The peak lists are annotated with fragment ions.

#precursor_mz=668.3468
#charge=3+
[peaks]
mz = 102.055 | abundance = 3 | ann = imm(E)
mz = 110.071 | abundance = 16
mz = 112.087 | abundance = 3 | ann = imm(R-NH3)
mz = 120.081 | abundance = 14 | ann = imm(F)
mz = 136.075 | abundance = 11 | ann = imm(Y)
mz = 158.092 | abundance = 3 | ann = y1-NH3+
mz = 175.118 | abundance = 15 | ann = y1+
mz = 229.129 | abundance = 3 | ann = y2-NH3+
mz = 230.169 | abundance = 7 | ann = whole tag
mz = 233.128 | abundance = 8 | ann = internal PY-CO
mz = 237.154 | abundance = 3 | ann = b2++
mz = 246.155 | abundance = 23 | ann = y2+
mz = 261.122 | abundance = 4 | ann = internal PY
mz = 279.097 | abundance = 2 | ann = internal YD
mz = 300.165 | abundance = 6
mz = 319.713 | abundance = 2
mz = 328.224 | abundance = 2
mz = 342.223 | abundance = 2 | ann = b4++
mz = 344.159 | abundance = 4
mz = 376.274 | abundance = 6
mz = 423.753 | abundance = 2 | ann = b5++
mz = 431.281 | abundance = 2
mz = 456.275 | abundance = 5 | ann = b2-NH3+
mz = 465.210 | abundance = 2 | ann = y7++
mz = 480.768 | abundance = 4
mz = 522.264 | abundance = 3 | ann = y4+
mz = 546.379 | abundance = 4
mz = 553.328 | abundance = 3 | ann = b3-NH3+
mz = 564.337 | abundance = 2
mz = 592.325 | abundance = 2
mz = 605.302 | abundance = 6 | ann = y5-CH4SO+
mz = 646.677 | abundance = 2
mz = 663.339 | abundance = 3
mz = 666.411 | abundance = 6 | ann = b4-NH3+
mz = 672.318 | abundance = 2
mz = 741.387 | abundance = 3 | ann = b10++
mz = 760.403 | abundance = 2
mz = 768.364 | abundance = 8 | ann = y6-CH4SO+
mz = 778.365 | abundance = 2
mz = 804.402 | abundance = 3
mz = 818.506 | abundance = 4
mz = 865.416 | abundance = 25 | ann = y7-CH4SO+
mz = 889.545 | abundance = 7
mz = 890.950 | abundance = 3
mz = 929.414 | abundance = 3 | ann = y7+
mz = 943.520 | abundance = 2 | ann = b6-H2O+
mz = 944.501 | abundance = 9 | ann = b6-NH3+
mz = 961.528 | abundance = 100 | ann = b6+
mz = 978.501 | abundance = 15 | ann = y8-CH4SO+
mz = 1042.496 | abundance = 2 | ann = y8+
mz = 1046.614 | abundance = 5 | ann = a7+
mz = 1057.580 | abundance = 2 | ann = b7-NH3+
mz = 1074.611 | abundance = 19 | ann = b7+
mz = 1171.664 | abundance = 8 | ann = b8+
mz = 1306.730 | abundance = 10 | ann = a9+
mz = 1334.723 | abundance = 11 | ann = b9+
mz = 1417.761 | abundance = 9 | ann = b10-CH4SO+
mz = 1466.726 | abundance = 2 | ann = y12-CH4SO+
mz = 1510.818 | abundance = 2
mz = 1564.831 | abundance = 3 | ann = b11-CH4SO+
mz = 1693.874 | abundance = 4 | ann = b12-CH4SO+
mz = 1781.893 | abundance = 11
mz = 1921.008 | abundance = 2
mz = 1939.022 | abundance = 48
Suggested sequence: (tmt)-SRPLYDIPYM(ox)FEAR
How sure: 0.99
Mods: a TMT 6/10/11-plex tag on the N-terminus and oxidation on M10
Chemical formula: C89[13C]4H140N21[15N]O25S
Error: +0.0 ppm
Share of listed intensity explained: 73%
Cleavages seen: 10 of 13
Protein match: Staphylococcal nuclease domain-containing protein 1 (NEMVEDRAFT_v1g183195, A7RXU0)
Organism: Nematostella vectensis
Precursor neutral mass: 2002.019 Da
Order not fixed by the main ion series: S1-R2, P3-L4, F11-E12

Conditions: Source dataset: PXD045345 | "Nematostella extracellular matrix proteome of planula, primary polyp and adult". Origin (species): Nematostella vectensis. Conditions of this sample: material: decellularized mesoglea (extracellular matrix). Peptides were produced with trypsin as the protease. Tandem mass spectra were obtained on Q Exactive.